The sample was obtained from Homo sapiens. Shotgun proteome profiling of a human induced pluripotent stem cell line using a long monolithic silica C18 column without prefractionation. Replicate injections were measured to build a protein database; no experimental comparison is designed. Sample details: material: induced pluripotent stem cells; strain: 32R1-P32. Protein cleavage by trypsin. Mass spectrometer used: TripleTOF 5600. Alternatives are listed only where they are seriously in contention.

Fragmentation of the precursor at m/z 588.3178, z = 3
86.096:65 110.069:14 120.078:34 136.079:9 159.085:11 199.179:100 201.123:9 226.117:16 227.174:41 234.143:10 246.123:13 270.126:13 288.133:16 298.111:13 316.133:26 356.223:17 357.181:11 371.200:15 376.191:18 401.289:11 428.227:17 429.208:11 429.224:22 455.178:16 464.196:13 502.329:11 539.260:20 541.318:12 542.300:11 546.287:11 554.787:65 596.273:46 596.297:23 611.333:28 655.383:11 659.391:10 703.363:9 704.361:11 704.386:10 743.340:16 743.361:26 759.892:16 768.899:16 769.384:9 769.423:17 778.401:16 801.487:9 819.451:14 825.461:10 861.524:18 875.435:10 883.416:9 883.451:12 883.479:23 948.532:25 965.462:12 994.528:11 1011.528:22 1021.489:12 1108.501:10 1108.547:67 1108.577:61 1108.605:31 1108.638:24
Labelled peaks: {"86.096": "imm L/I", "110.069": "imm H", "199.179": "a2", "226.117": "PQ internal", "227.174": "b2", "234.143": "y2", "356.223": "b3", "371.200": "y3", "428.227": "y4", "541.318": "y5", "542.300": "b4", "546.287": "y10-NH3²⁺", "554.787": "y10²⁺", "611.333": "y11²⁺", "655.383": "b5", "704.361": "y12²⁺", "759.892": "y13-H2O²⁺", "768.899": "y13²⁺", "769.423": "y7", "883.451": "y8", "994.528": "b8", "1011.528": "y9", "1108.577": "y10"}
Candidate: LIEWLPQNDLLGHSK (confidence 0.99)
PTMs: none; Elemental formula: C81H127N21O23; Theoretical neutral mass: 1761.9414 Da; Precursor error: -5.6 ppm; Explained intensity: 46%; Bonds covered: 11 of 14; Organism: Homo sapiens; Observed mass: 1761.932 Da